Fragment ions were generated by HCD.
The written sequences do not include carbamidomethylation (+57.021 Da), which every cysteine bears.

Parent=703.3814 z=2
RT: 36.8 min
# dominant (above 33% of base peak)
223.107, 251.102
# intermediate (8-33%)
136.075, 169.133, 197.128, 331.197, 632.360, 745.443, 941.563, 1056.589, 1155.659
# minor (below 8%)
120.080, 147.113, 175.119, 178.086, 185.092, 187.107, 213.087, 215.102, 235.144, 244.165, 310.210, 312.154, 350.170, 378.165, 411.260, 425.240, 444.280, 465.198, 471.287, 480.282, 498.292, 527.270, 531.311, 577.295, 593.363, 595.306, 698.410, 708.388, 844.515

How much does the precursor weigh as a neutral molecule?
Neutral mass: 1404.748 Da; formula: (m/z − 1.00728) × 2.

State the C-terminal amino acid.
K, that is, lysine.

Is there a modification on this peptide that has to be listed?
No modifications to list.

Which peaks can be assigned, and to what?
{"y1": 147.113, "y2": 244.165, "y3": 331.197, "y4": 444.280, "y5": 531.311, "y6": 632.360, "y7": 745.443, "y8": 844.515, "y9": 941.563, "y9^2": 471.287, "y10": 1056.589, "y11": 1155.659, "b2": 251.102, "b3": 350.170, "b4": 465.198, "a2": 223.107, "int(PV-CO)": 169.133, "int(SP)": 185.092, "int(VD-CO)": 187.107, "int(PV)": 197.128, "int(DP)": 213.087, "int(VD)": 215.102, "int(PVI)": 310.210, "int(VDP)": 312.154, "int(YVD)": 378.165, "int(PVIT)": 411.260, "int(DPVI)": 425.240, "int(PVITS)": 498.292, "immonium Y": 136.075}

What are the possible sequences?
SYVDPVITSISPK (confidence 99%)